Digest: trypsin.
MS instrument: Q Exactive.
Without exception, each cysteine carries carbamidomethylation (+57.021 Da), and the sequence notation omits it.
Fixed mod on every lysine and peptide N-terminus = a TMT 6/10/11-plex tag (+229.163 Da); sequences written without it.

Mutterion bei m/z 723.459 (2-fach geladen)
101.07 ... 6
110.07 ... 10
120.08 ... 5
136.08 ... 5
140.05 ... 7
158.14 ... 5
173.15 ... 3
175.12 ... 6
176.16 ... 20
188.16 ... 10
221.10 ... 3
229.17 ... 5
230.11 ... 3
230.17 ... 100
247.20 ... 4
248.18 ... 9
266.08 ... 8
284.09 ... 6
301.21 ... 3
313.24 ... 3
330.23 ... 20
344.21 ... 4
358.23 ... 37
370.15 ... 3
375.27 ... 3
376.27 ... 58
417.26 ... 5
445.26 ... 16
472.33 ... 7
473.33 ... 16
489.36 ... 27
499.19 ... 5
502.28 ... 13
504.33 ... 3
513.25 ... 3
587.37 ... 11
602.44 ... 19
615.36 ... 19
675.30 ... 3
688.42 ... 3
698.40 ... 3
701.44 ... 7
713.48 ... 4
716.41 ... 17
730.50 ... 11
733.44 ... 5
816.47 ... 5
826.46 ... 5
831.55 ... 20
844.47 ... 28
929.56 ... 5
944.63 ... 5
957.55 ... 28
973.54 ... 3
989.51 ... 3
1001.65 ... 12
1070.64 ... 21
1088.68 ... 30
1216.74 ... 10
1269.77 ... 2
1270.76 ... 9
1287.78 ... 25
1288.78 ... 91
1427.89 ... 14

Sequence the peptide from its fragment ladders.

Given a precursor m/z of 723.459 and a charge of 2+, the neutral mass equals 1444.903 Da.

From a start of water plus a proton (19.018), the y ions read from the C-terminal end:
y1 376.27: +357.25 = K(+229.16)
y2 489.36: +113.09 = L/I
y3 602.44: +113.08 = L/I
y4 730.50: +128.06 = Q
y5 831.55: +101.05 = T
y6 944.63: +113.08 = L/I
y7 1001.65: +57.02 = G
y8 1088.68: +87.03 = S
From the end of the y ladder to the whole peptide (MH+): 357.23 = Q with the terminal +229.16

b ions read from the N-terminal end; the starting point is a proton (1.007):
b1 358.23: +357.22 = Q with the terminal +229.16
b2 445.26: +87.03 = S
b3 502.28: +57.02 = G
b4 615.36: +113.08 = L/I
b5 716.41: +101.05 = T
b6 844.47: +128.06 = Q
b7 957.55: +113.08 = L/I
b8 1070.64: +113.09 = L/I
The last b ion falls 357.26 short of MH+ minus water, which corresponds to K(+229.16)

The peptide matched here is QSGLTQLLK; its mass is calculated as 1444.902 Da. The mass differences alone cannot distinguish L from I.

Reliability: almost certain, 99%
Peak annotations: 230.17 = cleaved tag, 376.27 = y1, 358.23 = b1, 1088.68 = y8, 957.55 = b7, 844.47 = b6, 489.36 = y2, 1070.64 = b8, 831.55 = y5, 330.23 = a1, 602.44 = y3, 615.36 = b4, 716.41 = b5, 445.26 = b2, 502.28 = b3, 1001.65 = y7, 587.37 = a4, 730.50 = y4, 101.07 = immonium Q, 944.63 = y6, 816.47 = a6, 826.46 = b6-H2O, 929.56 = a7, 417.26 = a2, 713.48 = y4-NH3, 698.40 = b5-H2O, 688.42 = a5, 230.11 = int(TQ)